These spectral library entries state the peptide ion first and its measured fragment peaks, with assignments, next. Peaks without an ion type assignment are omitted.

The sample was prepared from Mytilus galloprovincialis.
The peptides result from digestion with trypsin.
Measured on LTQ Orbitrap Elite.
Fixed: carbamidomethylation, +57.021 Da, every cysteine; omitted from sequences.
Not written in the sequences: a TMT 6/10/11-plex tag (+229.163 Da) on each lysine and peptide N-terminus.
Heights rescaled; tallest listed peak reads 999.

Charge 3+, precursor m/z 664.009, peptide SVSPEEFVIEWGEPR
120.081 461 Imm-F
255.145 154 y2-NH3
272.172 388 y2
416.270 177 b2
458.236 105 y4
503.302 285 b3
644.314 216 y5
729.395 304 b5
830.443 165 a6
858.442 999 b6
886.444 305 y7
1104.575 162 b8
Estimated probability: 99%